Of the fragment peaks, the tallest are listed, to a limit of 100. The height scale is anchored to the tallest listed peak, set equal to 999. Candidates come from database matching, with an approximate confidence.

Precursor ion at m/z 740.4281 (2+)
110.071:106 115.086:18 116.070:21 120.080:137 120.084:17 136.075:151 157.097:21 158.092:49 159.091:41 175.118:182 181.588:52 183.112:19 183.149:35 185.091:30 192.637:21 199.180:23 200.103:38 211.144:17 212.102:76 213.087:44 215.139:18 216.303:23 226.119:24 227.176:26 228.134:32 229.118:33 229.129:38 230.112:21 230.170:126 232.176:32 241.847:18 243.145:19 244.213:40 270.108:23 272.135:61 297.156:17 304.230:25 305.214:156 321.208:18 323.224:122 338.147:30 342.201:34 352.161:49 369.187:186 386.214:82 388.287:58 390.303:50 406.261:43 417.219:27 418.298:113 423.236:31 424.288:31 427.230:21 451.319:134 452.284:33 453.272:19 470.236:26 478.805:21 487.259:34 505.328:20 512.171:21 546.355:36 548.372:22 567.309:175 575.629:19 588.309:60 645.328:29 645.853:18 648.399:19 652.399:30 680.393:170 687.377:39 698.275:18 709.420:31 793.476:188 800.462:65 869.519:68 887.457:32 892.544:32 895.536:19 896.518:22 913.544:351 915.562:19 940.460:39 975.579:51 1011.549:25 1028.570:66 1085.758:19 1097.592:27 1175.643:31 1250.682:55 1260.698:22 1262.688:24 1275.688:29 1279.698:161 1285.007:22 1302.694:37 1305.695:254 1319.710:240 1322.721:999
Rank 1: (tmtpro)-FDILVTTPNR
Probability correct: 0.99
Other candidates: none
Precursor mass error: -0.1 ppm | Matched intensity: 35% | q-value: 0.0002 | Protein match: Probable ATP-dependent RNA helicase DDX52 (Ddx52, Q8K301) | Taxon: Mus musculus | Residues the ladder does not order: P8-N9
Assigned peaks:
m/z 120.080: imm(F)
m/z 158.092: y1-NH3
m/z 175.118: y1
m/z 272.135: y2-NH3
m/z 305.214: whole tag
m/z 342.201: int. DIL
m/z 369.187: y3-NH3
m/z 386.214: y3
m/z 424.288: a1
m/z 452.284: b1
m/z 470.236: y4-NH3
m/z 487.259: y4
m/z 567.309: b2
m/z 588.309: y5
m/z 652.399: a3
m/z 680.393: b3
m/z 687.377: y6
m/z 793.476: b4
m/z 800.462: y7
m/z 892.544: b5
m/z 895.536: y8-H2O
m/z 896.518: y8-NH3
m/z 913.544: y8
m/z 975.579: b6-H2O
m/z 1011.549: y9-NH3
m/z 1028.570: y9

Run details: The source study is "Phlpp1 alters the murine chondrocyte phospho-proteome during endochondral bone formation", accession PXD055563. Sample origin: Mus musculus. Recorded for this sample: material: chondrocytes; extract: total protein (unenriched); fraction: 03. Protease used: trypsin. These spectra were measured on Orbitrap Fusion Lumos.